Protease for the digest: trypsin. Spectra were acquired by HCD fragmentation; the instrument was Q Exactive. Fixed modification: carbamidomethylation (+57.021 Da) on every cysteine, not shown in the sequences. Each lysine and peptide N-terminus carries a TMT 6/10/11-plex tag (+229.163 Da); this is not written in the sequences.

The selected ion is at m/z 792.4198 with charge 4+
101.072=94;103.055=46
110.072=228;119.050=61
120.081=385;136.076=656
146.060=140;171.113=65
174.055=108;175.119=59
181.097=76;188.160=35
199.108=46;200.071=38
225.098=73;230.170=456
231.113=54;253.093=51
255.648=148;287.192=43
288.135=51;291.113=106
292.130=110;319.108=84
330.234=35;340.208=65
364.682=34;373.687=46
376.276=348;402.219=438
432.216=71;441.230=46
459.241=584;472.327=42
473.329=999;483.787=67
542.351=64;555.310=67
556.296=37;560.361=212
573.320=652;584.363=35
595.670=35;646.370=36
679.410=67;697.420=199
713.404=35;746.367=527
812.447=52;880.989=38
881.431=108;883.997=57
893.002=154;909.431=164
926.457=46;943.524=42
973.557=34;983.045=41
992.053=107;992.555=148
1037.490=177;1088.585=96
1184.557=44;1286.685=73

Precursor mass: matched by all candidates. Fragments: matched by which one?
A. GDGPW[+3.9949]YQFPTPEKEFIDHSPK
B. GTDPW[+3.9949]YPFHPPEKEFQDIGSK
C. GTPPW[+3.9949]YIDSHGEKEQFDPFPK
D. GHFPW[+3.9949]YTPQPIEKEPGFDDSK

The answer is A.

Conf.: probable, 90%
What each peak is:
376.276	y1
473.329	y2
560.361	y3
697.420	y4
812.447	y5
893.002	y11++
595.670	y11+++
943.524	y12++
992.053	y13++
287.192	b1
402.219	b2
459.241	b3
556.296	b4
746.367	b5
909.431	b6
1037.490	b7
1184.557	b8
542.351	y3-H2O
679.410	y4-H2O
340.208	y4-H2O++
883.997	y11-H2O++
983.045	y13-H2O++
441.230	b3-H2O
881.431	a6
171.113	int. PT-CO
181.097	int. PT-H2O
199.108	int. PT
225.098	int. HS
253.093	int. DH
288.135	int. PW[+3.9949]
292.130	int. YQ
584.363	int. PEK
713.404	int. PEKE
973.557	int. PEKEFI
101.072	Q immonium
110.072	H immonium
120.081	F immonium
136.076	Y immonium
230.170	intact tag
992.555	y13++ M+1